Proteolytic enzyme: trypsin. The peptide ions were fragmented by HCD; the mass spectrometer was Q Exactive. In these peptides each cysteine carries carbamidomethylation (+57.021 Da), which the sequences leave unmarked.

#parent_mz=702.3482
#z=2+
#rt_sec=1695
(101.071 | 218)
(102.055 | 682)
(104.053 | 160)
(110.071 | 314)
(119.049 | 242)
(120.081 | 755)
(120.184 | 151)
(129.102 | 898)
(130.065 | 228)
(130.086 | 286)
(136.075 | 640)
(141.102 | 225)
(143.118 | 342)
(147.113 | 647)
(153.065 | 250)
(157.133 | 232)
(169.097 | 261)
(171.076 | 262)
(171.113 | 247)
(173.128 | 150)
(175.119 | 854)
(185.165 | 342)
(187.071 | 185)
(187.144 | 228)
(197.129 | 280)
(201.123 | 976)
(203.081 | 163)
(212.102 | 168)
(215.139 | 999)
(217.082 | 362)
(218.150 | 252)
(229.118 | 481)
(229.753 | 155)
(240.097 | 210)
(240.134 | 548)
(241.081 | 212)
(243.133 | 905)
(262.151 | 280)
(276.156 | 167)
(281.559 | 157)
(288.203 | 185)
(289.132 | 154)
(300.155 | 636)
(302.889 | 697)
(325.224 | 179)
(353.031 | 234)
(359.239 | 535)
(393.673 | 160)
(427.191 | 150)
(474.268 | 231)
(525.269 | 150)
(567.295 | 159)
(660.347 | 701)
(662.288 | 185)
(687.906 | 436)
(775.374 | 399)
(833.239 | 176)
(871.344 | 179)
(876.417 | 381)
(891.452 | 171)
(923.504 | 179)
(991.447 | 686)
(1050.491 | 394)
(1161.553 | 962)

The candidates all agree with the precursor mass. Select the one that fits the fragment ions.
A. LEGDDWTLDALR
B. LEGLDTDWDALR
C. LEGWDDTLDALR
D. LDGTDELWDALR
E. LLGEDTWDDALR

Selected: B, LEGLDTDWDALR. Compare the matched b and y ions: 7 for A, 11 for B, 7 for C, 6 for D and 7 for E.

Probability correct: 90%
Assignments: 215.139 [a2], 1161.553 [y10], 243.133 [b2], 175.119 [y1], 660.347 [y5], 991.447 [y8], 102.055 [immonium E], 300.155 [b3], 359.239 [y3], 775.374 [y6], 876.417 [y7], 474.268 [y4], 288.203 [y2]